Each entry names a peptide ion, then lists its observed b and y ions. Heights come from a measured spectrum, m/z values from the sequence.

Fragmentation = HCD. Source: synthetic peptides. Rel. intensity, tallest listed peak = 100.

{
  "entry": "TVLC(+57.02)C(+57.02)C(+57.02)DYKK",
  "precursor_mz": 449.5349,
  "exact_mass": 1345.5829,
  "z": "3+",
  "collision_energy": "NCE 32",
  "mz_values": [147.113, 201.123, 219.639, 275.208, 314.207, 357.168, 437.183, 438.271, 474.238, 517.199, 553.298, 573.741, 623.275, 713.329, 873.359, 1033.390, 1146.474],
  "intensity_values": [42, 54, 4, 21, 2, 3, 13, 30, 2, 100, 13, 52, 3, 31, 83, 45, 1],
  "ion": ["y1", "b2", "y3²⁺", "y2", "b3", "y5²⁺", "y6²⁺", "y3", "b4", "y7²⁺", "y4", "y8²⁺", "y9²⁺", "y5", "y6", "y7", "y8"]
}

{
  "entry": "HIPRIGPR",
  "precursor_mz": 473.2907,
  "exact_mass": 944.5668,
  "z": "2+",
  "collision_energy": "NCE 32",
  "mz_values": [175.119, 251.150, 348.219, 695.431],
  "intensity_values": [100, 44, 36, 39],
  "ion": ["y1", "b2", "y6²⁺", "y6"]
}

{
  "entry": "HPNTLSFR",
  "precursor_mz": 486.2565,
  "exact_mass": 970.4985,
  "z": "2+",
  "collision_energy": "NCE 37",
  "mz_values": [175.119, 235.119, 322.187, 409.219, 417.727, 522.303, 623.351, 737.394, 834.447],
  "intensity_values": [74, 40, 26, 24, 6, 13, 29, 52, 100],
  "ion": ["y1", "b2", "y2", "y3", "y7²⁺", "y4", "y5", "y6", "y7"]
}

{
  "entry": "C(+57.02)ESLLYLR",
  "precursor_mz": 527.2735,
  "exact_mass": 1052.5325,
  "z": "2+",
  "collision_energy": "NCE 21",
  "mz_values": [175.119, 288.203, 290.081, 339.221, 377.113, 382.737, 451.266, 490.197, 564.350, 603.281, 677.434, 764.466, 766.344, 879.428, 893.509],
  "intensity_values": [7, 11, 51, 1, 18, 1, 37, 9, 44, 7, 20, 100, 3, 2, 7],
  "ion": ["y1", "y2", "b2", "y5²⁺", "b3", "y6²⁺", "y3", "b4", "y4", "b5", "y5", "y6", "b6", "b7", "y7"]
}

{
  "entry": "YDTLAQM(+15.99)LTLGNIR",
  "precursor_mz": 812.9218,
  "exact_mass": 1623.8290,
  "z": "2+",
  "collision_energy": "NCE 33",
  "mz_values": [175.119, 279.098, 288.203, 380.145, 459.267, 572.352, 673.399, 786.483, 933.519, 1061.577, 1132.614],
  "intensity_values": [100, 52, 26, 87, 59, 44, 65, 56, 54, 55, 90],
  "ion": ["y1", "b2", "y2", "b3", "y4", "y5", "y6", "y7", "y8", "y9", "y10"]
}

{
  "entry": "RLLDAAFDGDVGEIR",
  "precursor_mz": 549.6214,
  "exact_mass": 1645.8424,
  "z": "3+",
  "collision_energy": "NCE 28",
  "mz_values": [175.119, 249.655, 270.192, 285.174, 287.171, 288.203, 320.692, 383.277, 394.227, 417.246, 430.709, 451.740, 474.267, 480.251, 498.303, 504.243, 537.764, 569.341, 573.336, 640.378, 688.362, 745.384, 787.446, 860.411, 902.473, 959.495, 1007.479, 1074.521, 1230.611, 1359.654],
  "intensity_values": [7, 1, 1, 1, 4, 13, 2, 2, 3, 4, 1, 2, 70, 1, 11, 7, 1, 30, 28, 100, 12, 36, 18, 32, 6, 2, 6, 21, 1, 1],
  "ion": ["y1", "b4²⁺", "b2", "b5²⁺", "y5²⁺", "y2", "b6²⁺", "b3", "b7²⁺", "y3", "y8²⁺", "b8²⁺", "y4", "b9²⁺", "b4", "y9²⁺", "b10²⁺", "b5", "y5", "b6", "y6", "y7", "b7", "y8", "b8", "b9", "y9", "b10", "b12", "b13"]
}